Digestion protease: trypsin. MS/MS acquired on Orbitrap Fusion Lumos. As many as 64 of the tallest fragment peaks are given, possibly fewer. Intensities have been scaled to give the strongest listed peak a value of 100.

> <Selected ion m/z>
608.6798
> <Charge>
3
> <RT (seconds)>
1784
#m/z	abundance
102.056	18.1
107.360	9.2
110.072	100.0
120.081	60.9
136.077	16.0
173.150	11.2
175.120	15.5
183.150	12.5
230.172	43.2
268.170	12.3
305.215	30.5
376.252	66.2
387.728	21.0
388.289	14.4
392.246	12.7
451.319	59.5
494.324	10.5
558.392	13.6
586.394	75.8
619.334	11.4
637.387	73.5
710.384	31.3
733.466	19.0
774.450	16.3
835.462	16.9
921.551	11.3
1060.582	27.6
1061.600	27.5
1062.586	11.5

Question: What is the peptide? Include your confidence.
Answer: {"(+304.21)-APIFTSEHGEK(+304.21)": "99%"}

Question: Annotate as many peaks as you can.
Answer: {"102.06": "imm. E", "110.07": "imm. H", "120.08": "imm. F", "305.22": "tag ion", "376.25": "b1", "387.73": "y4²⁺", "451.32": "y1", "558.39": "a3", "586.39": "b3", "637.39": "y3", "733.47": "b4", "774.45": "y4", "921.55": "b6"}

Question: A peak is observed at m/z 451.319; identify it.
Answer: m/z: 451.319 | Ion: y1 | Description: the last residue (K), charge 1+